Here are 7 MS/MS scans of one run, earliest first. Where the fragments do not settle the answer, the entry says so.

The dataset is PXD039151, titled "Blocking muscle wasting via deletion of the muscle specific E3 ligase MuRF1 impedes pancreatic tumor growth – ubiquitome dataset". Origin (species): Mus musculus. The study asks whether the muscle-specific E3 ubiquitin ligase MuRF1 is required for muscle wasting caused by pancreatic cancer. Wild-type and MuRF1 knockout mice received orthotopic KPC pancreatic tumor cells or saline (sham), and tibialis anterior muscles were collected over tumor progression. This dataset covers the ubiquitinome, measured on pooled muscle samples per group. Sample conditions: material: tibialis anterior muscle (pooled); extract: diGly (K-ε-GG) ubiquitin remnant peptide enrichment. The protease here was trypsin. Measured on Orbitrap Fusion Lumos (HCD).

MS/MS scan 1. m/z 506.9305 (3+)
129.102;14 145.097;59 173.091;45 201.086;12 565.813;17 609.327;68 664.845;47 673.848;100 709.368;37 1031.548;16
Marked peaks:
* 1031.548 = y8
* 565.813 = y9²⁺
* 609.327 = y10²⁺
* 673.848 = y11²⁺
* 709.368 = y12²⁺
* 173.091 = b2
* 129.102 = y1-H2O
* 664.845 = y11-H2O²⁺
* 145.097 = a2
* 201.086 = internal AE
Likeliest peptide: TAESVEDK[GG]KAAQK
Assignment confidence: tentative
Alternative assignments: TAESVEDKK[GG]AAQK [tentative]
These differ only in where the modification sits.

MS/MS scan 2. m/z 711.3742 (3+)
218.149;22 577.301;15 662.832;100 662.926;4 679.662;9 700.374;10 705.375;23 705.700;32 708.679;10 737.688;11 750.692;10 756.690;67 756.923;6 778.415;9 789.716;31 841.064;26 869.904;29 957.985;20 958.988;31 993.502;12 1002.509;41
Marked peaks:
* 218.149 = y2
* 577.301 = y5
* 958.988 = y15²⁺
* 1002.509 = y16²⁺
* 778.415 = b12²⁺
* 957.985 = b15²⁺
* 993.502 = b16²⁺
* 700.374 = y12-NH3²⁺
* 705.375 = precursor-H2O³⁺
* 705.700 = precursor-NH3³⁺
Likeliest peptide: KSEK[GG]ERIEAQNKPFDAK
Assignment confidence: tentative
Alternative assignments: KSEKERIEAQNK[GG]PFDAK [tentative]
These differ only in where the modification sits.

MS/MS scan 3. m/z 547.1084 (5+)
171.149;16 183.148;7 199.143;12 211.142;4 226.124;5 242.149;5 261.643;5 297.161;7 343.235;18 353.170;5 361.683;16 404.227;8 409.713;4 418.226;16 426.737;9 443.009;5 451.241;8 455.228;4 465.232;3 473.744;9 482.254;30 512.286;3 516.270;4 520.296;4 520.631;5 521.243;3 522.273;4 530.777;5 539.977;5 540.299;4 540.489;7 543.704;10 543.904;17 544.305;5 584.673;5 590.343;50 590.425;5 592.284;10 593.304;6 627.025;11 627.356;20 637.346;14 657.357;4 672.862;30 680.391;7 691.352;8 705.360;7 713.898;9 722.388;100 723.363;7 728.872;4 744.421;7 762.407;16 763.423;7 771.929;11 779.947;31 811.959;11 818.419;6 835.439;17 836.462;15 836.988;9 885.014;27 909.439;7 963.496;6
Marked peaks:
* 343.235 = y3
* 680.391 = y11²⁺
* 744.421 = y12²⁺
* 779.947 = y13²⁺
* 520.296 = y13³⁺
* 885.014 = y15²⁺
* 590.343 = y15³⁺
* 451.241 = b4
* 226.124 = b4²⁺
* 522.273 = b5
* 261.643 = b5²⁺
* 593.304 = b6
* 297.161 = b6²⁺
* 361.683 = b7²⁺
* 835.439 = b8
* 418.226 = b8²⁺
* 963.496 = b9
* 482.254 = b9²⁺
* 530.777 = b10²⁺
* 353.170 = b7-NH3²⁺
* 818.419 = b8-NH3
* 409.713 = b8-NH3²⁺
* 473.744 = b9-NH3²⁺
* 543.704 = precursor-NH3⁵⁺
* 183.148 = internal PL-CO
* 211.142 = internal PL
* 242.149 = internal IQ
* 520.631 = y13³⁺ M+1
* 543.904 = precursor-NH3⁵⁺ M+1
Likeliest peptide: KGQHAAEIQPLAQSHATK[GG]HKIPVK
Assignment confidence: tentative
Alternative assignments: KGQHAAEIQPLAQSHATKHK[GG]IPVK [tentative]; KGQHAAEIQPLAQSHATKHKIPVK[GG] [speculative]
These differ only in where the modification sits.

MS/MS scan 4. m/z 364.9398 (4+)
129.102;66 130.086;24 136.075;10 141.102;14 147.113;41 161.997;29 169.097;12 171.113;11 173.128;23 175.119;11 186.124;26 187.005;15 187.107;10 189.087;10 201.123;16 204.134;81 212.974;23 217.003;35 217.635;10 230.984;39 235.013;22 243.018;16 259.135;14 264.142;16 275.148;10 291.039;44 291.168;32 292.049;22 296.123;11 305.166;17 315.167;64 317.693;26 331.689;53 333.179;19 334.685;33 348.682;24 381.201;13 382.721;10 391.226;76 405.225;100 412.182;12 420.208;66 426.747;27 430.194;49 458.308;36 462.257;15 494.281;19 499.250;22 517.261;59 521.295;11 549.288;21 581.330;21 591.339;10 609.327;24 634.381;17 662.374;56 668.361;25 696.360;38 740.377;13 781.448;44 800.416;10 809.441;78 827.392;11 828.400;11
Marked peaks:
* 147.113 = y1
* 204.134 = y2
* 333.179 = y3
* 420.208 = y4
* 517.261 = y5
* 259.135 = y5²⁺
* 201.123 = b2
* 494.281 = b4
* 591.339 = b5
* 662.374 = b6
* 331.689 = b6²⁺
* 809.441 = b7
* 405.225 = b7²⁺
* 129.102 = y1-H2O
* 130.086 = y1-NH3
* 186.124 = y2-H2O
* 187.107 = y2-NH3
* 315.167 = y3-H2O
* 499.250 = y5-H2O
* 173.128 = a2
* 634.381 = a6
* 781.448 = a7
* 141.102 = internal PA-CO
* 169.097 = internal PA
* 381.201 = internal SHR
* 462.257 = internal HRPA
Likeliest peptide: LSHRPAFMPSEGK
Assignment confidence: firm
PTMs: none
Calculated monoisotopic mass: 1455.7293 Da
Bond coverage: 10 of 12

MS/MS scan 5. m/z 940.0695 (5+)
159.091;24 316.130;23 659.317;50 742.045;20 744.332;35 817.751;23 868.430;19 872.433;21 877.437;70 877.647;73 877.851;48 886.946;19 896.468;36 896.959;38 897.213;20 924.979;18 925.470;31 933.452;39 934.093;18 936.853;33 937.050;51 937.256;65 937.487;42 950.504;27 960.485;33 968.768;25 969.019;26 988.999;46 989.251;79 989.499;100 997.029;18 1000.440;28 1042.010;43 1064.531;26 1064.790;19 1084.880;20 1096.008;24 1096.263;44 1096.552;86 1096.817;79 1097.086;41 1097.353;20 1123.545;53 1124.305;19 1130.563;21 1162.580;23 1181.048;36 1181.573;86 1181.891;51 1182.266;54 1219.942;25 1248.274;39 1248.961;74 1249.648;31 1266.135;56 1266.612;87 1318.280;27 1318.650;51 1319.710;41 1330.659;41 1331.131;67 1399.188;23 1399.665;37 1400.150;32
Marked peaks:
* 659.317 = y5
* 1000.440 = y8
* 868.430 = y14²⁺
* 924.979 = y15²⁺
* 960.485 = y16²⁺
* 1042.010 = y17²⁺
* 1123.545 = y18²⁺
* 1181.048 = y19²⁺
* 1266.135 = y21²⁺
* 1330.659 = y22²⁺
* 1399.188 = y23²⁺
* 1162.580 = y29³⁺
* 1181.573 = y30³⁺
* 1248.274 = y32³⁺
* 316.130 = b2
* 744.332 = b6
* 950.504 = b17²⁺
* 817.751 = b22³⁺
* 159.091 = immonium W
Likeliest peptide: WEKDGQPLSLGPHIEIVHEGLDYYALHIRDTLPEDTGYYR
Assignment confidence: good
PTMs: none
Calculated monoisotopic mass: 4695.3034 Da
Bond coverage: 16 of 39

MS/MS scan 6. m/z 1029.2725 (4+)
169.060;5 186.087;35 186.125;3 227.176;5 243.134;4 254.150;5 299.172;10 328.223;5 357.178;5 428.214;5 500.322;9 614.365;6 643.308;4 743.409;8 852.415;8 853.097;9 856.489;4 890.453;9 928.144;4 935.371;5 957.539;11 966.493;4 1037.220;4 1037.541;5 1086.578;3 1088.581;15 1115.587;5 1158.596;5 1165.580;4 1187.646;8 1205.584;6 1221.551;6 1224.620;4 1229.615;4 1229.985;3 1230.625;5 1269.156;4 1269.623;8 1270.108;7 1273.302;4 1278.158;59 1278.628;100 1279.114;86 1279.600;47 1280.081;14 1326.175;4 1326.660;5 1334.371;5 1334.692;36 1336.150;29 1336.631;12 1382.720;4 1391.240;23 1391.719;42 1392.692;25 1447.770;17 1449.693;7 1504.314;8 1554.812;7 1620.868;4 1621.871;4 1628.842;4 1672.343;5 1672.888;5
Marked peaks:
* 500.322 = y5
* 614.365 = y6
* 743.409 = y7
* 856.489 = y8
* 957.539 = y9
* 1088.581 = y10
* 1187.646 = y11
* 1334.692 = y12
* 1620.868 = y15
* 1229.615 = y21²⁺
* 852.415 = y22³⁺
* 1447.770 = y25²⁺
* 1504.314 = y26²⁺
* 1554.812 = y27²⁺
* 186.087 = b2
* 299.172 = b3
* 428.214 = b4
* 643.308 = b6
* 1326.660 = b23²⁺
* 1205.584 = b31³⁺
* 1269.623 = y22-NH3²⁺
* 1326.175 = y23-NH3²⁺
* 1382.720 = y24-NH3²⁺
* 169.060 = b2-NH3
* 328.223 = internal TLL
* 357.178 = internal NIE
* 1621.871 = y15 M+1
Likeliest peptide: ANIENTESFTLLIIPEC[Carbamidomethyl]NRYDTGKFVMTIENPAGKK
Assignment confidence: firm
PTMs: carbamidomethylation on C17
Calculated monoisotopic mass: 4113.0551 Da
Bond coverage: 19 of 35

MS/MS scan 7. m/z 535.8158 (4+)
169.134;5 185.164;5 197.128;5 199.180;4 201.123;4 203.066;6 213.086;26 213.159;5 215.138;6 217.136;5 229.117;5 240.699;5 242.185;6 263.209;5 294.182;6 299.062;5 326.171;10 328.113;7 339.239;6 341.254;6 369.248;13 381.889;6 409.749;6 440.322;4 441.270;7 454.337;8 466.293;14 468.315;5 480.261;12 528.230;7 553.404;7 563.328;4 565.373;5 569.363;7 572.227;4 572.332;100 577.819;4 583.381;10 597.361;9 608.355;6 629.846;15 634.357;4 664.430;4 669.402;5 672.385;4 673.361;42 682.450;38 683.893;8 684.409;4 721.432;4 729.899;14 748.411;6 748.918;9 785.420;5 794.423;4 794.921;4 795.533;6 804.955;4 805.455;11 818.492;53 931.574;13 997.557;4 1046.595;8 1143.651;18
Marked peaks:
* 294.182 = y2
* 480.261 = y3
* 608.355 = y4
* 721.432 = y5
* 818.492 = y6
* 409.749 = y6²⁺
* 931.574 = y7
* 466.293 = y7²⁺
* 1046.595 = y8
* 1143.651 = y9
* 572.332 = y9²⁺
* 381.889 = y9³⁺
* 629.846 = y10²⁺
* 673.361 = y11²⁺
* 729.899 = y12²⁺
* 794.423 = y13²⁺
* 242.185 = b2
* 454.337 = b4
* 553.404 = b5
* 682.450 = b6
* 795.533 = b7
* 997.557 = b17²⁺
* 563.328 = y9-H2O²⁺
* 785.420 = y13-H2O²⁺
* 169.134 = b3-H2O²⁺
* 664.430 = b6-H2O
* 185.164 = internal LV-CO
* 201.123 = internal IS
* 203.066 = internal SD
* 213.086 = internal DP
* 213.159 = internal LV
* 229.117 = internal VE
* 326.171 = internal PDL
* 328.113 = internal DPD
* 339.239 = internal PLK
* 341.254 = internal KLV
* 440.322 = internal KLVV
* 441.270 = internal LVVE
* 672.385 = internal PLKWF
* 794.921 = y13²⁺ M+1
Likeliest peptide: IKLVVEISDPDLPLKWFK
Assignment confidence: firm
PTMs: none
Calculated monoisotopic mass: 2139.2344 Da
Bond coverage: 15 of 17